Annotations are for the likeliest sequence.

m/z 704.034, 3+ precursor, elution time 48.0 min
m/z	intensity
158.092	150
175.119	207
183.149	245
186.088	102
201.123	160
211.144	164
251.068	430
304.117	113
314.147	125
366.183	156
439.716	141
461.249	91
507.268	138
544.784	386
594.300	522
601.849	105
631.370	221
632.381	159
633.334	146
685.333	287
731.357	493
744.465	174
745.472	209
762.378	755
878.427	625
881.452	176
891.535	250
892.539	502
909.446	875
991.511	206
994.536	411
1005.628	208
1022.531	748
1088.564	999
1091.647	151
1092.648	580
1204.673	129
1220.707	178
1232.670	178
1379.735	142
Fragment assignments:
* 175.119 = y1
* 507.268 = y4
* 594.300 = y5
* 731.357 = y6
* 366.183 = y6^2+
* 878.427 = y7
* 439.716 = y7^2+
* 991.511 = y8
* 1088.564 = y9
* 544.784 = y9^2+
* 633.334 = b5
* 762.378 = b6
* 909.446 = b7
* 1022.531 = b8
* 1232.670 = b10
* 1379.735 = b11
* 158.092 = y1-NH3
* 881.452 = a7
* 994.536 = a8
* 1204.673 = a10
* 183.149 = int. LP-CO
* 201.123 = int. IS
* 211.144 = int. LP
ID: RISFEEFLPIFHSFGQR 99%
Molecular formula: C100H144N26O25 | Calculated monoisotopic mass: 2109.0796 Da | Bonds covered: 10 of 16 | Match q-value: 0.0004 | Order not fixed by the main ion series: R1-E5, F14-Q16
Likely also present: NAQSLFITELLR (2+, m/z 702.90): b2 186.088, b3 314.147, y6 744.465, y7 891.535, y9 1091.647

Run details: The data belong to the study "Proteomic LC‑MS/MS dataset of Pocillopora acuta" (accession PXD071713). Material from Pocillopora acuta was analysed. The protease here was trypsin. Instrument: Q Exactive HF, HCD.